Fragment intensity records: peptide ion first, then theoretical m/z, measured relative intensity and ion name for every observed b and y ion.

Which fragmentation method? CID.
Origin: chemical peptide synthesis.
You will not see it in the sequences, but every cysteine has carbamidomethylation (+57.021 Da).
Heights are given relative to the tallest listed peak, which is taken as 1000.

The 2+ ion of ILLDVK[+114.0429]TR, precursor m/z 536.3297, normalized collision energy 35
958.568 40 = y7 | 897.540 50 = b7 | 845.484 1000 = y6 | 796.493 70 = b6 | 732.400 490 = y5 |
617.373 250 = y4 | 554.355 90 = b5 | 518.305 660 = y3 | 479.788 400 = y7^2 | 455.286 120 = b4 |
449.274 20 = b7^2 | 423.246 510 = y6^2 | 398.750 10 = b6^2 | 366.704 30 = y5^2 | 340.259 80 = b3 |
309.190 30 = y4^2 | 276.167 110 = y2 | 227.175 350 = b2 | 175.119 70 = y1

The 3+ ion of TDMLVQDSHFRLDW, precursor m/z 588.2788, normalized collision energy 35
1027.451 15 = b9 | 831.391 185 = y13^2 | 779.870 77 = b13^2 | 773.877 1000 = y12^2 | 736.378 15 = y5 |
708.357 492 = y11^2 | 651.815 815 = y10^2 | 602.281 154 = y9^2 | 560.275 62 = b5 | 538.251 31 = y8^2 |
514.229 31 = b9^2 | 480.738 92 = y7^2 | 461.206 92 = b4 | 433.208 46 = y3 | 348.122 123 = b3 |
217.082 108 = b2

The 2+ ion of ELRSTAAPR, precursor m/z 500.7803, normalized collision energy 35
826.442 20 = b8 | 729.389 80 = b7 | 658.352 20 = b6 | 602.326 70 = y6 | 515.294 20 = y5 |
486.267 50 = b4 | 436.259 1000 = y8^2 | 414.246 30 = y4 | 399.235 20 = b3 | 343.209 20 = y3 |
272.172 30 = y2 | 175.119 20 = y1

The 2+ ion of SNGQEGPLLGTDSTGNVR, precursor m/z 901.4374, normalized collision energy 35
1627.756 70 = b17 | 1600.792 10 = y16 | 1528.687 40 = b16 | 1415.713 330 = y14 | 1414.645 10 = b15 |
1357.623 40 = b14 | 1286.670 1000 = y13 | 1256.575 30 = b13 | 1229.648 660 = y12 | 1169.543 150 = b12 |
1132.596 50 = y11 | 1054.516 70 = b11 | 1019.512 1000 = y10 | 953.469 60 = b10 | 906.428 470 = y9 |
857.921 90 = y17^2 | 849.406 320 = y8 | 800.900 490 = y16^2 | 783.363 180 = b8 | 772.389 190 = y15^2 |
748.358 440 = y7 | 708.360 70 = y14^2 | 670.279 20 = b7 | 643.839 30 = y13^2 | 633.331 760 = y6 |
615.328 70 = y12^2 | 573.226 50 = b6 | 566.801 20 = y11^2 | 546.299 130 = y5 | 516.205 140 = b5 |
510.259 40 = y10^2 | 453.717 10 = y9^2 | 445.252 170 = y4 | 388.230 50 = y3 | 387.162 40 = b4 |
274.187 30 = y2 | 259.104 10 = b3